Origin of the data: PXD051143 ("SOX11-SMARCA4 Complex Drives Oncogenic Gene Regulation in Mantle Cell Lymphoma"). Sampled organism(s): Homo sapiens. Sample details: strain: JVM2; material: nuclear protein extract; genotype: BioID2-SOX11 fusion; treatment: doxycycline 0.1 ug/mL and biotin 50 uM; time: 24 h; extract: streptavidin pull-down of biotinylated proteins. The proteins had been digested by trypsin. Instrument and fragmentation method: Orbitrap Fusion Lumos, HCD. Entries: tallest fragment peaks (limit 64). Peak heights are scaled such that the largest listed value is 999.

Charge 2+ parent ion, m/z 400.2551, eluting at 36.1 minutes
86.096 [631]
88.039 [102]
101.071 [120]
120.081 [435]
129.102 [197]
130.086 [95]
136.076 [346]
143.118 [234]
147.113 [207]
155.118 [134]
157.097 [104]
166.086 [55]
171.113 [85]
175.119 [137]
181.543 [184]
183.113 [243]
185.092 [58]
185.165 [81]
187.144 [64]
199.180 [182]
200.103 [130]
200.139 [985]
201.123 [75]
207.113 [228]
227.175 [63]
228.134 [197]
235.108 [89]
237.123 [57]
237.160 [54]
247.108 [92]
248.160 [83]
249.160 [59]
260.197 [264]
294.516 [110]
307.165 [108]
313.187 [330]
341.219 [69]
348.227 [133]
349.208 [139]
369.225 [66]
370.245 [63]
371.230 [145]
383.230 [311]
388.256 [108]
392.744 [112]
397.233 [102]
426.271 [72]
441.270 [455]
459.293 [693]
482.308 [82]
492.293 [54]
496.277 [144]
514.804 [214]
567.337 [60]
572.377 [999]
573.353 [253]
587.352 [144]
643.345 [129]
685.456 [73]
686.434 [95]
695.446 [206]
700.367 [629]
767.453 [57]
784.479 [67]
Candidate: NLLAQIK [0.99]
Mods: none | Calculated monoisotopic mass: 798.4963 Da | Mass error: -0.9 ppm | Explained intensity: 43% | Bonds covered: 6 of 6 | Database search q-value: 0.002 | Protein's organism: Homo sapiens | Precursor neutral mass: 798.496 Da | Order not shown by the fragments: none
Fragment annotation:
572.377	y5
200.139	a2
459.293	y4
86.096	immonium L/I
313.187	int(LAQ)
260.197	y2
147.113	y1
228.134	b2
129.102	y1-18
371.230	y3-17
101.071	immonium Q
388.256	y3
130.086	y1-17
685.456	y6
426.271	int(LLAQ)
341.219	b3
370.245	y3-18